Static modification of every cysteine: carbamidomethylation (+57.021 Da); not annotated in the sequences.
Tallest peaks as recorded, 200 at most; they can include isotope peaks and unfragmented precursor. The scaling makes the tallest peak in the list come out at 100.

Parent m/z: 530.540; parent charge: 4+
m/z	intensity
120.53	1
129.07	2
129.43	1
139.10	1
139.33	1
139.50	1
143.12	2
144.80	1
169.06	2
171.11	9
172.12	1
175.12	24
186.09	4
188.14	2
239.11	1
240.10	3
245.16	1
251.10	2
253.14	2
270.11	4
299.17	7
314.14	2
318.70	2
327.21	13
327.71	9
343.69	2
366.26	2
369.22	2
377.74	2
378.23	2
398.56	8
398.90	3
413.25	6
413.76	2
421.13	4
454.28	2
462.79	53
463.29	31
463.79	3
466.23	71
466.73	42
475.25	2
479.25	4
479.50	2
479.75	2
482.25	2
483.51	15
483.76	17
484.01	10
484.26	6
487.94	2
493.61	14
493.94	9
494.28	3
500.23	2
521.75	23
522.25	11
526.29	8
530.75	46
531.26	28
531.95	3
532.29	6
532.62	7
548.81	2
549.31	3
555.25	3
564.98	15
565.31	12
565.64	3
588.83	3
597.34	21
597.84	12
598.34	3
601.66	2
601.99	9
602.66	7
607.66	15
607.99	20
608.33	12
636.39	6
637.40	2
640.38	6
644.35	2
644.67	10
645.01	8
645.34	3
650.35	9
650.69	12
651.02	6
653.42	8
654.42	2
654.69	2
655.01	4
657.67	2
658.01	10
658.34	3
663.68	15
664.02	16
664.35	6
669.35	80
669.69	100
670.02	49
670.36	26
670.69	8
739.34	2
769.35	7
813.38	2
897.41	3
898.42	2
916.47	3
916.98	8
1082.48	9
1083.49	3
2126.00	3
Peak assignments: a2 = 143.12 | b2 = 171.11 | b2 M+1 = 172.12 | y1 = 175.12 | internal GQ = 186.09 | internal PGD = 270.11 | b3 = 299.17 | internal GQQ = 314.14 | y5-NH3++ = 318.70 | y5++ = 327.21 | y5++ M+1 = 327.71 | y6-NH3++ = 369.22 | y6++ = 377.74 | y11+++ = 398.56 | y11+++ M+1 = 398.90 | y7++ = 413.25 | y7++ M+1 = 413.76 | y8-NH3++ = 454.28 | y8++ = 462.79 | y8++ M+1 = 463.29 | y8++ M+2 = 463.79 | y13+++ = 493.61 | y13+++ M+1 = 493.94 | y13+++ M+2 = 494.28 | p-NH3++++ = 526.29 | y15+++ = 564.98 | y15+++ M+1 = 565.31 | y15+++ M+2 = 565.64 | y11++ = 597.34 | y11++ M+1 = 597.84 | y11++ M+2 = 598.34 | y16+++ = 607.66 | y16+++ M+1 = 607.99 | y16+++ M+2 = 608.33 | y5-NH3 = 636.39 | y5-NH3 M+1 = 637.40 | y17+++ = 650.35 | y17+++ M+1 = 650.69 | y17+++ M+2 = 651.02 | y5 = 653.42 | y5 M+1 = 654.42 | y18+++ = 669.35 | y18+++ M+1 = 669.69 | y18+++ M+2 = 670.02 | y18+++ M+3 = 670.36
Proposed peptide: IGQQVDREPGDVATPPRKR (firm)
Modified residues: none
Elemental formula: C89H151N31O29
Theoretical neutral mass: 2118.1294 Da
Backbone bonds with an ion: 11 of 18
Organism: Homo sapiens
Precursor neutral mass: 2118.131 Da

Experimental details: The sample is from Homo sapiens. Enzymatic digestion was performed using trypsin. Which fragmentation method? HCD.